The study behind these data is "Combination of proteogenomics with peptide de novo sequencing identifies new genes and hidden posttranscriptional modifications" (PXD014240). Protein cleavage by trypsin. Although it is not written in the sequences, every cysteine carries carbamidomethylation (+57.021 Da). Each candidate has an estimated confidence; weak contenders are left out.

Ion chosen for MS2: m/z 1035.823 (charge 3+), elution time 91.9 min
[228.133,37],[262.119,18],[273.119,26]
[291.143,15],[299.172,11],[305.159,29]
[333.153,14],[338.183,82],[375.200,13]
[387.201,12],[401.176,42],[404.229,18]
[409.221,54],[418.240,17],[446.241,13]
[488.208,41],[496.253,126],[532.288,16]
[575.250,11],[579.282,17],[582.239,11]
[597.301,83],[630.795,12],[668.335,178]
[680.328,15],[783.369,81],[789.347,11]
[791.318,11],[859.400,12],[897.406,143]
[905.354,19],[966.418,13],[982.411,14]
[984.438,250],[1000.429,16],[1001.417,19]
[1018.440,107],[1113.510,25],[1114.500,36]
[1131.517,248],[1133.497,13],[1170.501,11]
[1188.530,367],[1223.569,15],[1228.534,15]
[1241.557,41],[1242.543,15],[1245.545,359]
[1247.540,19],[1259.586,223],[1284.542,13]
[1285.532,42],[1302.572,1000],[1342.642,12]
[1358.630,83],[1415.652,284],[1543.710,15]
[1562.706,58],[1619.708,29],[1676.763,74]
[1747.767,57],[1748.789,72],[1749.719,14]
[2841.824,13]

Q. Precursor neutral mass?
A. Result 3104.447 Da; calc: (m/z − 1.00728) × 3.

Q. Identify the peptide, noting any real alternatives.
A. SGQQSSSEGGLLGAVAGGFLGGGFSNDATSAYR (0.99)

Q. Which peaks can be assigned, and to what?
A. int GGL 228.13, int GGF 262.12, b3 273.12, int GAVA 299.17, int AGGF 333.15, y2 338.18, int GGFL 375.20, b4 401.18, y3 409.22, b5 488.21, y4 496.25, b6 575.25, y5-H2O 579.28, y5 597.30, y6 668.34, y7 783.37, b8 791.32, y8 897.41, b10 905.35, y9-H2O 966.42, y9 984.44, b11-H2O 1000.43, b11-NH3 1001.42, b11 1018.44, b12-H2O 1113.51, b12-NH3 1114.50, b12 1131.52, y11-H2O 1170.50, b13 1188.53, y12-NH3 1228.53, b14-H2O 1241.56, b14-NH3 1242.54, y12 1245.55, b14 1259.59, y13-H2O 1284.54, y13-NH3 1285.53, y13 1302.57, b15 1358.63, y14 1415.65, b18 1543.71, y15 1562.71, y17 1676.76

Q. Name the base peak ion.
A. You are looking at y13 at m/z 1302.572, which corresponds to the last 13 residues (GGGFSNDATSAYR), charge 1+.

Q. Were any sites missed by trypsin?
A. Zero missed sites.

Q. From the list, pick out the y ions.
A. y2, y3, y4, y5, y6, y7, y8, y9, y12, y13, y14, y15 and y17.

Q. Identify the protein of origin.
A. Uncharacterized protein (SMACR_02856, A0A8S8ZPR3), residues 620 to 652.